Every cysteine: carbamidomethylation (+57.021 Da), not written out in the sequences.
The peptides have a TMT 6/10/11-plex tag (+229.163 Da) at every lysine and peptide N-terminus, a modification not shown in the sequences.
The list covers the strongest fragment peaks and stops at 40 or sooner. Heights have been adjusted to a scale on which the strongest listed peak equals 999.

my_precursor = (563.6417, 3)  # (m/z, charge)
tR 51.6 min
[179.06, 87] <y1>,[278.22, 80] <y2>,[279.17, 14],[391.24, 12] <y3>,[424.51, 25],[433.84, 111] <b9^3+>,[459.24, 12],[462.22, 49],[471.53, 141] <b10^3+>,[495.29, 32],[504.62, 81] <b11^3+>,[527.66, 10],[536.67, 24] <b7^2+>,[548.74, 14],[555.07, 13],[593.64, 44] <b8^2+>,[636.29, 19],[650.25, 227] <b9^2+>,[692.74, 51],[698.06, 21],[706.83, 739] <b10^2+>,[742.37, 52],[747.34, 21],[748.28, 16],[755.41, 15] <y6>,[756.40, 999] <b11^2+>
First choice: TQPLQHHNLLVC (confidence 99%)
PTMs: only the fixed ones; Molecular formula: C71[13C]4H122N21[15N]O20S; Theoretical neutral mass: 1687.9031 Da; Explained intensity: 88%; Bonds covered: 6 of 11

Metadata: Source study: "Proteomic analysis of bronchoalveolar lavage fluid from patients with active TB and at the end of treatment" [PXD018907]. Sample: Homo sapiens. Recorded for this sample: material: bronchoalveolar lavage fluid supernatant; mixed groups: active TB pretreatment and end of treatment in one TMT set; extract: albumin and IgG depleted, C18 StageTip fractionated peptides; fraction: fraction 5. Protease for the digest: trypsin. Mass spectrometer: Orbitrap Fusion Lumos. Fragmentation method: CID. Fragment masses are of low resolution, good to about 0.5 m/z.